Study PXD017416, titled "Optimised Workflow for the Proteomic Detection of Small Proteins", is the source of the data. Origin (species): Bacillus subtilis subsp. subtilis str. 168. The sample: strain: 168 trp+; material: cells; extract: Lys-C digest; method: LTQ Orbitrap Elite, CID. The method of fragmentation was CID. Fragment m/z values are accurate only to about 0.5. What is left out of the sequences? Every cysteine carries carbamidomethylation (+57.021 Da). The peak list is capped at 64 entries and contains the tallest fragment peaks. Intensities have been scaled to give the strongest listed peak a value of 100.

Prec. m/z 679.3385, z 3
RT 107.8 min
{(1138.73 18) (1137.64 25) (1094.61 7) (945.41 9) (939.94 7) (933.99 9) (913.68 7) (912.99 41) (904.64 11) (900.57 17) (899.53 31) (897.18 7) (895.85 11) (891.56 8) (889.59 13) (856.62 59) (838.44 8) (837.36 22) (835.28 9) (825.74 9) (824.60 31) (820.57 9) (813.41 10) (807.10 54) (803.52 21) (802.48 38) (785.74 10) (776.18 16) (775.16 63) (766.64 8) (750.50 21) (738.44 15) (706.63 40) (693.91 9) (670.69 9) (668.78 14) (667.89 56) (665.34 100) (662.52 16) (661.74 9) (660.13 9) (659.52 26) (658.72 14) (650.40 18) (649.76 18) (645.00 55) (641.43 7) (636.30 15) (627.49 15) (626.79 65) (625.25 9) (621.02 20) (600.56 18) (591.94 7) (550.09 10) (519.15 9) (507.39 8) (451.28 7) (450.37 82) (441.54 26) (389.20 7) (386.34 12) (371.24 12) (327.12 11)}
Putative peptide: (+43.01)-DTEVHIVWNPPWTRDK
Match probability: 80%
Ions assigned:
* 371.24 = b(3)-H2O
* 389.20 = b(3)
* 450.37 = y(7)²⁺
* 507.39 = y(8)²⁺
* 519.15 = y(4)
* 600.56 = y(9)²⁺
* 625.25 = b(5)
* 626.79 = y(15)³⁺
* 649.76 = y(10)²⁺
* 706.63 = y(11)²⁺
* 738.44 = b(6)
* 750.50 = b(12)-H2O²⁺
* 775.16 = y(12)²⁺
* 802.48 = y(6)
* 803.52 = y(6) iso1
* 824.60 = y(13)²⁺
* 837.36 = b(7)
* 838.44 = b(7) iso1
* 899.53 = y(7)
* 900.57 = y(7) iso1
* 939.94 = y(15)²⁺
* 945.41 = b(15)²⁺
* 1137.64 = b(9)
* 1138.73 = b(9) iso1